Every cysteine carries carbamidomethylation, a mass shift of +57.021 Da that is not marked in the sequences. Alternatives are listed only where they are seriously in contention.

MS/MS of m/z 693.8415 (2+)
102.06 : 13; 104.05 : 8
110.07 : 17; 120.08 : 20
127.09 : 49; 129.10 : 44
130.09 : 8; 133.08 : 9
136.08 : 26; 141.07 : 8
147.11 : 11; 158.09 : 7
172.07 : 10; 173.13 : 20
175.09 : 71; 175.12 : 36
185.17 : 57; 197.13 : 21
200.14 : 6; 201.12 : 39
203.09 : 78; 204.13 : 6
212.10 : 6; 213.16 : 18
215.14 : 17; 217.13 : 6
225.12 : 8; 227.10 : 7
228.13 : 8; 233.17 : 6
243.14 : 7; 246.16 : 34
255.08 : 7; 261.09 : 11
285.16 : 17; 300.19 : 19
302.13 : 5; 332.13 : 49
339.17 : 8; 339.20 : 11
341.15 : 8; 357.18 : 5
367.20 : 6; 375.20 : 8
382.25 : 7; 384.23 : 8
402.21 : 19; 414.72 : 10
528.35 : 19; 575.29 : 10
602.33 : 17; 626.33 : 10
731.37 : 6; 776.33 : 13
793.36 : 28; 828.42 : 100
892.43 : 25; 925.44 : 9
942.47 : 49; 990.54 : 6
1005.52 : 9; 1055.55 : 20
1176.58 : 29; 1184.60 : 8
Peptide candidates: {"AMEINPENIEAR": "99%"}
Formula: C57H95N17O21S; Matched intensity: 50%
Assigned peaks:
102.06 : 13 "imm. E"; 104.05 : 8 "imm. M"
110.07 : 17 "unknown"; 120.08 : 20 "unknown"
127.09 : 49 "unknown"; 129.10 : 44 "unknown"
130.09 : 8 "unknown"; 133.08 : 9 "unknown"
136.08 : 26 "unknown"; 141.07 : 8 "unknown"
147.11 : 11 "unknown"; 158.09 : 7 "y1-17"
172.07 : 10 "unknown"; 173.13 : 20 "unknown"
175.09 : 71 "a2"; 175.12 : 36 "y1"
185.17 : 57 "unknown"; 197.13 : 21 "unknown"
200.14 : 6 "int IN-28"; 201.12 : 39 "unknown"
203.09 : 78 "b2"; 204.13 : 6 "unknown"
212.10 : 6 "int NP"; 213.16 : 18 "unknown"
215.14 : 17 "int EI-28"; 217.13 : 6 "unknown"
225.12 : 8 "int EI-18"; 227.10 : 7 "int PE"
228.13 : 8 "int IN"; 233.17 : 6 "unknown"
243.14 : 7 "int EI"; 246.16 : 34 "y2"
255.08 : 7 "unknown"; 261.09 : 11 "int ME"
285.16 : 17 "unknown"; 300.19 : 19 "unknown"
302.13 : 5 "unknown"; 332.13 : 49 "b3"
339.17 : 8 "int EIN-18"; 339.20 : 11 "unknown"
341.15 : 8 "int NPE"; 357.18 : 5 "int EIN"
367.20 : 6 "unknown"; 375.20 : 8 "y3"
382.25 : 7 "unknown"; 384.23 : 8 "unknown"
402.21 : 19 "unknown"; 414.72 : 10 "y7(2+)"
528.35 : 19 "unknown"; 575.29 : 10 "unknown"
602.33 : 17 "y5"; 626.33 : 10 "unknown"
731.37 : 6 "y6"; 776.33 : 13 "unknown"
793.36 : 28 "unknown"; 828.42 : 100 "y7"
892.43 : 25 "unknown"; 925.44 : 9 "y8-17"
942.47 : 49 "y8"; 990.54 : 6 "unknown"
1005.52 : 9 "unknown"; 1055.55 : 20 "y9"
1176.58 : 29 "unknown"; 1184.60 : 8 "y10"

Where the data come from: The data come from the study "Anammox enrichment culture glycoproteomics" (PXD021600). The study's record names Candidatus Kuenenia stuttgartensis and Candidatus Brocadia sapporoensis. Conditions of this sample: material: enrichment culture biomass. Enzyme: trypsin. Data were collected with HCD fragmentation on Q Exactive.